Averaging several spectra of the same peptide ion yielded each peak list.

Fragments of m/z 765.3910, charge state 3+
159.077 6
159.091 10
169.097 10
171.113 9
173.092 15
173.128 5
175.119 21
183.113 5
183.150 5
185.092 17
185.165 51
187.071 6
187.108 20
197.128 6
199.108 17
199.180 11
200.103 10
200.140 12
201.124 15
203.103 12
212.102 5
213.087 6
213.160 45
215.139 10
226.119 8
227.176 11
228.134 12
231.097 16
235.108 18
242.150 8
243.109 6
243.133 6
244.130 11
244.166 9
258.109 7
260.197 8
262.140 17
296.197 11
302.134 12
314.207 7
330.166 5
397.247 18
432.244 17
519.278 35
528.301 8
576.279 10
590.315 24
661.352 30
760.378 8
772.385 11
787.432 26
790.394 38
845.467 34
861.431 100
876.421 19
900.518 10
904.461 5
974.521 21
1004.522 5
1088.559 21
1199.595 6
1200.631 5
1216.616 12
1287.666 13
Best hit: IVTTPAYM[+15.9949]LAQN[+0.9840]IAEAASGIDK, good
PTMs: oxidation on M8 and deamidation on N12
Molecular formula: C100H164N24O35S
Bond coverage: 10 of 21
Order not fixed by the main ion series: I1-V2, T4-N12, G19-I20, D21-K22
Annotated peaks:
y2 262.140
y4 432.244
y5 519.278
y6 590.315
y7 661.352
y8 790.394
y9 861.431
y10 974.521
b2 213.160
b3 314.207
y2-18 244.130
y8-18 772.385
y12-18 1199.595
b3-18 296.197
b4-18 397.247
a2 185.165
int. AS 159.077
int. PA 169.097
int. GI 171.113
int. VT-28 173.128
int. VT-18 183.113
int. TT-18 185.092
int. TP 199.108
int. AQ 200.103
int. VT 201.124
int. TT 203.103
int. AY 235.108

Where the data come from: Sample from Escherichia coli. The spectra were recorded with HCD fragmentation.